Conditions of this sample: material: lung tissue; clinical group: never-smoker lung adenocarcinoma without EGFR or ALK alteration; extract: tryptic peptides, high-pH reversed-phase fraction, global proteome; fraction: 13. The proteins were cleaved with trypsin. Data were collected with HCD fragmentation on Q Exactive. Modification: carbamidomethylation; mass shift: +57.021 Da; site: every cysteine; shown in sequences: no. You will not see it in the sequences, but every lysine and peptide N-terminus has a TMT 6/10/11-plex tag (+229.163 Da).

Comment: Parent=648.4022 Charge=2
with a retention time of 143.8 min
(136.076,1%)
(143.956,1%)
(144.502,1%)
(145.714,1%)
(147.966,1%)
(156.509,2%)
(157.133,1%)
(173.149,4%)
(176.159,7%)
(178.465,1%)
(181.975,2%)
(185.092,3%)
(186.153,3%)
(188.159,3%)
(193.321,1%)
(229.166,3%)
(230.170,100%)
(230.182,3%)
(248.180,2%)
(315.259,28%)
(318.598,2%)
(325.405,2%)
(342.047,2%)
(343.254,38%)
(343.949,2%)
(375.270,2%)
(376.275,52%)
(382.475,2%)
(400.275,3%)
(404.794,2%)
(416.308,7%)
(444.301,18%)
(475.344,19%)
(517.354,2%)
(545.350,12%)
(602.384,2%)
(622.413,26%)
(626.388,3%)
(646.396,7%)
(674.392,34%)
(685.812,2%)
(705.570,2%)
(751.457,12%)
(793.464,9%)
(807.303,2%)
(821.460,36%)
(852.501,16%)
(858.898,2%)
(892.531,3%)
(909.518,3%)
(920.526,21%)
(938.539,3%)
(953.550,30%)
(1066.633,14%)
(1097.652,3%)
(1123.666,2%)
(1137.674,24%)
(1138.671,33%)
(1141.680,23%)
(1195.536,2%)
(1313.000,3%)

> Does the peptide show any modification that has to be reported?
The answer is no.

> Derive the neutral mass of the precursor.
A neutral mass of 1294.790 Da follows from (m/z − 1.00728) × 2.

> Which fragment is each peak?
376.275 y(1) +K | 475.344 y(2) +V | 622.413 y(3) +F | 751.457 y(4) +E | 852.501 y(5) +T | 953.550 y(6) +T | 343.254 b(1) +L | 444.301 b(2) +T | 545.350 b(3) +T | 674.392 b(4) +E | 821.460 b(5) +F | 920.526 b(6) +V | 315.259 a(1) | 416.308 a(2) | 517.354 a(3) | 646.396 a(4) | 793.464 a(5) | 892.531 a(6) | 230.170 tag ion

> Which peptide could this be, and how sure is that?
LTTEFVK
Reliability: near certain, 99%

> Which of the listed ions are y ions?
y1, y2, y3, y4, y5 and y6.

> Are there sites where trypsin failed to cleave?
Zero.

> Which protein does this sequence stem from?
Mannosyl-oligosaccharide glucosidase (MOGS, Q13724), residues 168 to 174.